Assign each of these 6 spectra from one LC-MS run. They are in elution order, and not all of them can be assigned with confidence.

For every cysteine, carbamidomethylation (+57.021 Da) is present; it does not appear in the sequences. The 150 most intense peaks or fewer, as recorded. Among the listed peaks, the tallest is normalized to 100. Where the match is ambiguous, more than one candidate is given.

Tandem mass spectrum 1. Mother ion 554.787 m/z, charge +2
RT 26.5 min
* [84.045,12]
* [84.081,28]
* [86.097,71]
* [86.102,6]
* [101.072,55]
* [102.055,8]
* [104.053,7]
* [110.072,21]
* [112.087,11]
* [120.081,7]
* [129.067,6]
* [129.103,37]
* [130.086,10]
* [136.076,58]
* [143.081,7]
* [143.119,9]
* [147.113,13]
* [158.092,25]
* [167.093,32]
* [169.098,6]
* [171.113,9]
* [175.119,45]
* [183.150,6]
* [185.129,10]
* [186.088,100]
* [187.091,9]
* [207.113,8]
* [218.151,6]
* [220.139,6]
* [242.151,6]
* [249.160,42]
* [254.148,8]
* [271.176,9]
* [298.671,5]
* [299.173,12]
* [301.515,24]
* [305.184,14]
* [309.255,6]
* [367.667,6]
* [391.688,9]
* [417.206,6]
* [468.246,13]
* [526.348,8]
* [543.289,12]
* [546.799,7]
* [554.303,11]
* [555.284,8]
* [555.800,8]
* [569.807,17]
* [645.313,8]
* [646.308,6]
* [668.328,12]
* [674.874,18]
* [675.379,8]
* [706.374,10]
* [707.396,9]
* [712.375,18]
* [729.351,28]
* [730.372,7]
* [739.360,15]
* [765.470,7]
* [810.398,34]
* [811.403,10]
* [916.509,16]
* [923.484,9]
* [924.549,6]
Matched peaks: no assignments
First choice: unidentified

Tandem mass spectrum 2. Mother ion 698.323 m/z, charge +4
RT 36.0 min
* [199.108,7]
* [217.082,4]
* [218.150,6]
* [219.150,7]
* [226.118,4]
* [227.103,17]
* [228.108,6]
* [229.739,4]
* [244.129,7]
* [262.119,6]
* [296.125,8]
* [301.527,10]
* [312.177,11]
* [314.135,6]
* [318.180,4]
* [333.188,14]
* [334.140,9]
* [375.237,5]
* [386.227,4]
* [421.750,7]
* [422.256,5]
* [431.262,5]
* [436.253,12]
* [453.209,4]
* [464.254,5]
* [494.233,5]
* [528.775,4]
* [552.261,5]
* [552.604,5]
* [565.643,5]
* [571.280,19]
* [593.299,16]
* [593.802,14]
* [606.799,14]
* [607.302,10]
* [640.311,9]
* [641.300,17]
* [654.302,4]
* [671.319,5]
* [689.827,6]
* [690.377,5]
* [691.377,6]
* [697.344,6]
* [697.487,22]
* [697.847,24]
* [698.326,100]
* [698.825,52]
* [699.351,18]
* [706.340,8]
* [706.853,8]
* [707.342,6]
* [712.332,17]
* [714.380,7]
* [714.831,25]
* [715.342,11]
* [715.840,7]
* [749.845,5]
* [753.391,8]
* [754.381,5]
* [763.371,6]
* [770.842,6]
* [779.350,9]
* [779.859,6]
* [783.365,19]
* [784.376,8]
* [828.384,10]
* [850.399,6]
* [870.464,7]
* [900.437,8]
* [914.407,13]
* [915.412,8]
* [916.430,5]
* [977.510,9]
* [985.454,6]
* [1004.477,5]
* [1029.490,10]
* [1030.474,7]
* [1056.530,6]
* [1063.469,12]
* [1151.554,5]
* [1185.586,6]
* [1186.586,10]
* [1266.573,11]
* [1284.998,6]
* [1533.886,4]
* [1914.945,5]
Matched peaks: no assignments
First choice: unassigned

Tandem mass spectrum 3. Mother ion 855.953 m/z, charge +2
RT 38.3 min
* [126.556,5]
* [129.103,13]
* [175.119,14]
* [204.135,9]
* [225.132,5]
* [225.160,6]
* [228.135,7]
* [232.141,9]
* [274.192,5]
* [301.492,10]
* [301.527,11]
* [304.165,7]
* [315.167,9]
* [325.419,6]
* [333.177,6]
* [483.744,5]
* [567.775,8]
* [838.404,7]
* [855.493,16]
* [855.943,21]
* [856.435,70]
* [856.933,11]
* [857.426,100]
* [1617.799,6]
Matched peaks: no assignments
First choice: unknown

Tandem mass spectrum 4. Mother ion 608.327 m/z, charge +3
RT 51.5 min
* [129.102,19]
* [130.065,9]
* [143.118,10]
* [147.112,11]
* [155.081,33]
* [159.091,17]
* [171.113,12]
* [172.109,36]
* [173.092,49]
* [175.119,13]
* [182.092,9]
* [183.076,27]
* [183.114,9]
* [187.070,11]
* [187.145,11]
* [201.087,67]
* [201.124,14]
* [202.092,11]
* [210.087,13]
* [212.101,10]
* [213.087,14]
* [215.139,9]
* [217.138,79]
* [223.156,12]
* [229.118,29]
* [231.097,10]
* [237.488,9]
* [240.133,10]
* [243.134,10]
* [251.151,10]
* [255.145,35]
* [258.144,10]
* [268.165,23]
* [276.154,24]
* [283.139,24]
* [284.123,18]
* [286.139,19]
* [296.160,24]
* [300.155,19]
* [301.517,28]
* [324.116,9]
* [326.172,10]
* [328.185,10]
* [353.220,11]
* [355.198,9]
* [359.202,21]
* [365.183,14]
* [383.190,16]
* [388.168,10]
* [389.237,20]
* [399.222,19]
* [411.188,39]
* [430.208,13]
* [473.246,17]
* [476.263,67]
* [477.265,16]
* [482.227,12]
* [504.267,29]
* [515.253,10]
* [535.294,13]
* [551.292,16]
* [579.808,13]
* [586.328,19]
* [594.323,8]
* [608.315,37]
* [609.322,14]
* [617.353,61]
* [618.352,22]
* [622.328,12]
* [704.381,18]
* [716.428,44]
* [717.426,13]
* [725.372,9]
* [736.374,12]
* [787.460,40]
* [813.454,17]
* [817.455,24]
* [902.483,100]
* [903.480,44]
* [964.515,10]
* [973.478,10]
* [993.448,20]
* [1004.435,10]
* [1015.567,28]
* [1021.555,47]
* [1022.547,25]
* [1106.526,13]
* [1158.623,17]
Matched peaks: no assignments
First choice: unknown

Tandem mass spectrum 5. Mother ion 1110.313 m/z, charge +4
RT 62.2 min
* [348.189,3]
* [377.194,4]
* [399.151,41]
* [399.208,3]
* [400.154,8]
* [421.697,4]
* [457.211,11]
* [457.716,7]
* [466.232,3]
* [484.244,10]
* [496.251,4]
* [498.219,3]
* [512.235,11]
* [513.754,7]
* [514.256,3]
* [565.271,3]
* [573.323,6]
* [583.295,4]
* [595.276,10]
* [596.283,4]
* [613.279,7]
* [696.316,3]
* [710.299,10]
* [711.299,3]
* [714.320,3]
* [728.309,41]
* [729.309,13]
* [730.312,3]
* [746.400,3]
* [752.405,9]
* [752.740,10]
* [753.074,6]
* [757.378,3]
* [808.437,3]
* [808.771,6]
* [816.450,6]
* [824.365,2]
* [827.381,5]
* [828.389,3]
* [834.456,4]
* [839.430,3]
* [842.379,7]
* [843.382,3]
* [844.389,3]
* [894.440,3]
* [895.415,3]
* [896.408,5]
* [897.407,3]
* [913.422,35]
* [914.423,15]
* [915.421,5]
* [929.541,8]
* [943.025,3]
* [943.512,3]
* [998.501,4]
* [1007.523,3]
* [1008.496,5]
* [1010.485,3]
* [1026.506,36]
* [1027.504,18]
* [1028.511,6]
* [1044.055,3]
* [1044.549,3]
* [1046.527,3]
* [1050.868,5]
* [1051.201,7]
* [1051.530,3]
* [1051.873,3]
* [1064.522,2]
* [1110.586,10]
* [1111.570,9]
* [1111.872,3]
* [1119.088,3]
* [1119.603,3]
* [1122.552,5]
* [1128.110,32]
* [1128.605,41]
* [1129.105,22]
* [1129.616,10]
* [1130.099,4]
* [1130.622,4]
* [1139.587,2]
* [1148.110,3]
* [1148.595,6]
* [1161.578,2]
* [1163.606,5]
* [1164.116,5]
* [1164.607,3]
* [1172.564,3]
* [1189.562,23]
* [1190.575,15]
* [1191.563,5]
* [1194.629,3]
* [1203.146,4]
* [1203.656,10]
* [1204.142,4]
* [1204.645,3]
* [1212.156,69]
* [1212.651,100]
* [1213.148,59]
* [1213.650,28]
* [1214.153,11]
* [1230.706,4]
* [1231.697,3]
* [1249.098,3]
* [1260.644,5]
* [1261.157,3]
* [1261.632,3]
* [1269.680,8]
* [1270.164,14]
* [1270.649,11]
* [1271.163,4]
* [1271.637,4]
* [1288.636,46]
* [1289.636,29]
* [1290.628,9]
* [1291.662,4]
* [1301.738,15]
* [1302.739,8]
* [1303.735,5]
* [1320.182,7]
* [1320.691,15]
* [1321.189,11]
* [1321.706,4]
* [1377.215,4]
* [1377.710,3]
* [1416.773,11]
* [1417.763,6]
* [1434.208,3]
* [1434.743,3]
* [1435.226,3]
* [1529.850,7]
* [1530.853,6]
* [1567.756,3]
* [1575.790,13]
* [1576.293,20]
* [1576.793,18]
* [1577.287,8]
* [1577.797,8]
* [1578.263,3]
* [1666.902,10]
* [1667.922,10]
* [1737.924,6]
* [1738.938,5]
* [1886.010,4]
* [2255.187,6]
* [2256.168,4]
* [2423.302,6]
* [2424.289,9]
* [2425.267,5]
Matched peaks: no assignments
First choice: no confident match

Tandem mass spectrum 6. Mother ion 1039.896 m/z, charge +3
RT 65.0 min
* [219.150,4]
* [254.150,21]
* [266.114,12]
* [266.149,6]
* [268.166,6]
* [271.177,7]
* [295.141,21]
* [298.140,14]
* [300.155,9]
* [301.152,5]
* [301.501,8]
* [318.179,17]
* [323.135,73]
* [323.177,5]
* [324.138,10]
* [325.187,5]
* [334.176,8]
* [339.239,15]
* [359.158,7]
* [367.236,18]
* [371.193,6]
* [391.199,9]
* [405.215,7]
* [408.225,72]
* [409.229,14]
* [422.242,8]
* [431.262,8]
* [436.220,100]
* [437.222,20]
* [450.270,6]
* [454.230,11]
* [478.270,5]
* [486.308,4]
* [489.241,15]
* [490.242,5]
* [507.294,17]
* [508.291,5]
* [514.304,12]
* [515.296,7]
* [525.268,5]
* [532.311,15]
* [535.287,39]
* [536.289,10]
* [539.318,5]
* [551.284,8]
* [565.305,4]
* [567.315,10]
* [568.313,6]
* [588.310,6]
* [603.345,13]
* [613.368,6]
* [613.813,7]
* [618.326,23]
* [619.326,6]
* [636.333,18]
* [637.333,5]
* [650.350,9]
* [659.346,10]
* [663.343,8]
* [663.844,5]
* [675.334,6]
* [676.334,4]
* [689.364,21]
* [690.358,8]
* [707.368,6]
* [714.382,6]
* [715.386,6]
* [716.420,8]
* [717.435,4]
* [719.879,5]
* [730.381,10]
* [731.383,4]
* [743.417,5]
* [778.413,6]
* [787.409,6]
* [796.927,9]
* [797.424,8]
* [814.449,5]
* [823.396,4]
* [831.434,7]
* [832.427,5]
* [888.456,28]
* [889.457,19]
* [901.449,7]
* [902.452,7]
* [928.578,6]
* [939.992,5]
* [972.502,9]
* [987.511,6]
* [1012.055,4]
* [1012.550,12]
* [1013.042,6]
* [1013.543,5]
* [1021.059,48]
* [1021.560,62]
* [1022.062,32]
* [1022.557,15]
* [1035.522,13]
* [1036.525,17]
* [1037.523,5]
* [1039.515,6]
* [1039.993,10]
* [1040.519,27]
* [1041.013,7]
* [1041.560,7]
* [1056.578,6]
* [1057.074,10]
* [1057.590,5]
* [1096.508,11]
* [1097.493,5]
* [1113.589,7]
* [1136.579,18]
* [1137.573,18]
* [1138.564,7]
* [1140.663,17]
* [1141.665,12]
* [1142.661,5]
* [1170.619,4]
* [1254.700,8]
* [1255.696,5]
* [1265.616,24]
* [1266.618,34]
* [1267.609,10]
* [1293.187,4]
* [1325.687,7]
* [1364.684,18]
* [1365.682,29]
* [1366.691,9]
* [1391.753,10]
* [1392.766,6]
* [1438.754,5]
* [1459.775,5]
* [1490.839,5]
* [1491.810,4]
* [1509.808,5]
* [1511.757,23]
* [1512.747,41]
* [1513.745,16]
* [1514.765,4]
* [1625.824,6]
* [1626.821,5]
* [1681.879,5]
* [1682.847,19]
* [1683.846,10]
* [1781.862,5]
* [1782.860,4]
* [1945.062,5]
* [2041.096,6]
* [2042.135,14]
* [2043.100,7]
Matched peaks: 318.18: y3 +NGK | 431.26: y4 +L | 532.31: y5 +T | 603.35: y6 +A | 716.42: y7 +L | 928.58: y9 +LV | 1140.66: y11 +PD | 1254.70: y12 +N | 1391.75: y13 +H | 1490.84: y14 +V | 2041.10: y20 | 1021.06: y20++ | 1056.58: y21++ +A | 1170.62: y23++ +DI | 266.11: b3 +[Gln->pyro-Glu]-QGP | 323.14: b4 +G | 436.22: b5 +L | 535.29: b6 +V | 636.33: b7 +T | 707.37: b8 +A | 778.41: b9 +A | 301.15: y3-NH3 | 514.30: y5-H2O | 1012.06: y20-H2O++ | 1012.55: y20-NH3++ | 618.33: b7-H2O | 689.36: b8-H2O | 690.36: b8-NH3 | 1325.69: b15-NH3 | 295.14: a4 | 408.23: a5 | 507.29: a6 | 266.15: internal APP | 268.17: internal PGL | 300.16: internal ADI | 325.19: internal GPGL | 359.16: internal TAAD | 367.24: internal PGLV | 371.19: internal AADI | 422.24: internal PPAGV | 454.23: internal PAGVE | 539.32: internal PGLVTA | 551.28: internal PPAGVE | 324.14: b4 isotope | 409.23: a5 isotope | 437.22: b5 isotope | 536.29: b6 isotope | 619.33: b7-H2O isotope | 637.33: b7 isotope | 1021.56: y20++ isotope | 1022.06: y20++ 2nd isotope | 1022.56: y20++ 3rd isotope | 1057.07: y21++ isotope | 1141.67: y11 isotope | 1142.66: y11 2nd isotope | 1255.70: y12 isotope | 1392.77: y13 isotope
First choice: [Gln->pyro-Glu]-QGPGLVTAADIAPPAGVEVHNPDLVLATLNGK, almost certain, 99%
PTMs: cyclisation to pyroglutamate on the N-terminus
Bonds covered: 19 of 31
Source protein: DNA-directed RNA polymerase subunit alpha (rpoA, A0ABY6IA33)
Stretches of unproven order: Q1-P3, D10-I11, P13-E18, P22-D23, L24-V25, N30-K32

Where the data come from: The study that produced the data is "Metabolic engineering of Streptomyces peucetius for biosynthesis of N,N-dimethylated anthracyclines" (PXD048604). The sample originates from Streptomyces peucetius subsp. caesius. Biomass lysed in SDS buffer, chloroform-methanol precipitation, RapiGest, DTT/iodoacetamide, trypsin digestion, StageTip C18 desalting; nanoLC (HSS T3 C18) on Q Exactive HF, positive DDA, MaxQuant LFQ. Proteolytic enzyme: trypsin. The instrument in this experiment was Q Exactive HF; ions were fragmented by HCD.